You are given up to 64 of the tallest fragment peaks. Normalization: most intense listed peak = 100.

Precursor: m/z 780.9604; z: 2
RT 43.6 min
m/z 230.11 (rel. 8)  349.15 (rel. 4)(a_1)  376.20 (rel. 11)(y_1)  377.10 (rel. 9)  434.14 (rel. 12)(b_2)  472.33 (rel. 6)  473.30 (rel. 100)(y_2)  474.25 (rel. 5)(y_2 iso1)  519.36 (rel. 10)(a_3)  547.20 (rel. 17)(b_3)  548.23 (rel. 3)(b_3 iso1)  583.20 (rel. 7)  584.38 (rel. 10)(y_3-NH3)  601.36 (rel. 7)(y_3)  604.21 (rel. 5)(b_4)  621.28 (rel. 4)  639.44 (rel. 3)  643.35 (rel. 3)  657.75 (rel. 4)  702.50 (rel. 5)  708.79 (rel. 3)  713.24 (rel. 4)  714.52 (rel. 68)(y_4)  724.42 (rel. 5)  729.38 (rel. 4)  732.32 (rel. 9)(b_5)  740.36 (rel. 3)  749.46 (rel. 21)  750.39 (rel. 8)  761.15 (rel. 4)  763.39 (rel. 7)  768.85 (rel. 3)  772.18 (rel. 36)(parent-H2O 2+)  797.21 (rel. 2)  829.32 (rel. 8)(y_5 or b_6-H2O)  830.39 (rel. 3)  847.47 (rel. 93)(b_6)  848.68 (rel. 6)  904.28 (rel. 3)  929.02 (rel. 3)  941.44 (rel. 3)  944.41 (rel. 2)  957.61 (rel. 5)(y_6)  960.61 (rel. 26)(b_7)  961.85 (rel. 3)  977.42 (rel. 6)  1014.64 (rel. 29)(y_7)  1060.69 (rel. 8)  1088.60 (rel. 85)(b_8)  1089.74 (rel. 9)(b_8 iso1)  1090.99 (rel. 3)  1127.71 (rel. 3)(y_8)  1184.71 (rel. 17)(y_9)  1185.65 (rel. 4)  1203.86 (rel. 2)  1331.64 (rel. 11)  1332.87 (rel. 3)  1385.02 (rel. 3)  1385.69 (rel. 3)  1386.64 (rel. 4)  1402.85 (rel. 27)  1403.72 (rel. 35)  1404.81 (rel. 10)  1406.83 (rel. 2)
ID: (tmt)-FGIGQDIQPK(tmt) - 0.99
Modifications: a TMT 6/10/11-plex tag on the N-terminus and a TMT 6/10/11-plex tag on K10
Elemental formula: C66[13C]8H119N15[15N]2O19
Calculated monoisotopic mass: 1559.9077 Da
Mass error: -0.9 ppm
Protein match: Large ribosomal subunit protein eL8 (RPL7A, P62424)
Position in protein: 39-48
Specificity: one end was not made by the enzyme

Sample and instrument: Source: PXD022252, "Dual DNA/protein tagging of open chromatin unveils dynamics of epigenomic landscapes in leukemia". The material is from Homo sapiens. Sample conditions: material: nuclear lysate; extract: streptavidin enrichment of biotin-tagged chromatin proteins. Cleaved with trypsin. Setup: LTQ Orbitrap, CID. Low-resolution MS/MS; allow 0.5 m/z on fragment masses.